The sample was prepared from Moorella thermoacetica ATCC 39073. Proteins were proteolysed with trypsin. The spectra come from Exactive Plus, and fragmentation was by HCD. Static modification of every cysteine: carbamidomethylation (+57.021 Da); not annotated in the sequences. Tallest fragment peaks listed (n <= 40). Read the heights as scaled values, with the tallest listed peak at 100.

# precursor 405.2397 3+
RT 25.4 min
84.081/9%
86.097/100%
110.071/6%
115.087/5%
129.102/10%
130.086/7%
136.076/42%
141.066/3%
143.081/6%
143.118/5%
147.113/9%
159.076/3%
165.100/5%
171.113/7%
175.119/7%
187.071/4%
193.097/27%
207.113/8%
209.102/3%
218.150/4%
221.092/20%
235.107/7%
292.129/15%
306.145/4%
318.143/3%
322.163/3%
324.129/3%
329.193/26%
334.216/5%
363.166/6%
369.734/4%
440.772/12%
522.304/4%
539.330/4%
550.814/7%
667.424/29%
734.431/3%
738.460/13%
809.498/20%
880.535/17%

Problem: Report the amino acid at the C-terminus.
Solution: K, lysine.

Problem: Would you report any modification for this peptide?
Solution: No.

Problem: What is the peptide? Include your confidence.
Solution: IGYAAAPRPVAK (secure, 99%)

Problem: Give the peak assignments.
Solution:
mz,ion
147.113,y(1)
218.150,y(2)
667.424,y(6)
334.216,y(6) 2+
738.460,y(7)
369.734,y(7) 2+
809.498,y(8)
880.535,y(9)
440.772,y(9) 2+
522.304,y(10) 2+
550.814,y(11) 2+
171.113,b(2)
129.102,y(1)-H2O
130.086,y(1)-NH3
143.118,a(2)
115.087,internal AA-CO
143.081,internal AA
193.097,internal GY-CO
207.113,internal YA-CO
221.092,internal GY
235.107,internal YA
292.129,internal GYA
306.145,internal YAA
363.166,internal GYAA
84.081,imm. K-NH3
86.097,imm. L/I
136.076,imm. Y

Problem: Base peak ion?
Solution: For m/z 86.097, the assignment is imm. L/I: the immonium ion of leucine or isoleucine.